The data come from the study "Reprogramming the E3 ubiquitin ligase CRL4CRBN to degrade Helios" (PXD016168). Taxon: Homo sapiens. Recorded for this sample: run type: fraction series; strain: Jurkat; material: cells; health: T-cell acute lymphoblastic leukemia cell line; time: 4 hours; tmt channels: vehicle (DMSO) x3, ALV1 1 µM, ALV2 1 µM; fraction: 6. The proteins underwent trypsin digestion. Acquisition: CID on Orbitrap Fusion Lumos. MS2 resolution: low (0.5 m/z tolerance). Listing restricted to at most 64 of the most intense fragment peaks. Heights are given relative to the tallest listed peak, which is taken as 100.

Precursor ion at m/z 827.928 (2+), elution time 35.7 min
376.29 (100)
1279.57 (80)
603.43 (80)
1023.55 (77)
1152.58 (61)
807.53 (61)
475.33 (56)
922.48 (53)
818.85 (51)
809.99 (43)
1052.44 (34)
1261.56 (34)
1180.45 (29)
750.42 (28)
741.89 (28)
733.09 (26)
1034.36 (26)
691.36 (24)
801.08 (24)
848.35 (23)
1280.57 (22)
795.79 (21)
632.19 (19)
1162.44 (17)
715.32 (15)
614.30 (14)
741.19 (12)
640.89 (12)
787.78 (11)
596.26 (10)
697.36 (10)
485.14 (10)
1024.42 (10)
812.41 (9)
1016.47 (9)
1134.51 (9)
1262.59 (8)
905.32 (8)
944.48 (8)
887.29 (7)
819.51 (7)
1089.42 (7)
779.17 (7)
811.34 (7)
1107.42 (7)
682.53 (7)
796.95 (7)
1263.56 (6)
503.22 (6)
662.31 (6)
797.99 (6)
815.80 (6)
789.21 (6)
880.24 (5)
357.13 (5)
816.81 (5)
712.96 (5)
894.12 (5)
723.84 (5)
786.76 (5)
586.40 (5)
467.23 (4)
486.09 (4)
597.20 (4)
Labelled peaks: 376.29 is y(1) | 475.33 is y(2) | 603.43 is y(3) | 750.42 is y(4) | 807.53 is y(5) | 922.48 is y(6) | 1023.55 is y(7) | 1152.58 is y(8) | 640.89 is y(9) 2+ | 691.36 is y(10) 2+ | 741.89 is y(11) 2+ | 503.22 is b(5) | 632.19 is b(6) | 848.35 is b(8) | 905.32 is b(9) | 1052.44 is b(10) | 1180.45 is b(11) | 1279.57 is b(12) | 586.40 is y(3)-NH3 | 1134.51 is y(8)-H2O | 357.13 is b(4)-H2O | 485.14 is b(5)-H2O | 614.30 is b(6)-H2O | 715.32 is b(7)-H2O | 887.29 is b(9)-H2O | 1034.36 is b(10)-H2O | 1162.44 is b(11)-H2O | 1261.56 is b(12)-H2O | 818.85 is precursor-H2O 2+ | 486.09 is b(5)-H2O iso1 | 1024.42 is y(7) iso1
Suggested sequence: TATTQETDGFQVK(+229.16), 99%
Mods: a TMT 6/10/11-plex tag on K13
Elemental formula: C68[13C]4H116N17[15N]O26
Monoisotopic mass: 1653.8413 Da
Bond coverage: 11 of 12
Species: Homo sapiens
Measured neutral mass: 1653.841 Da
Residues whose order the peaks leave open: T1-A2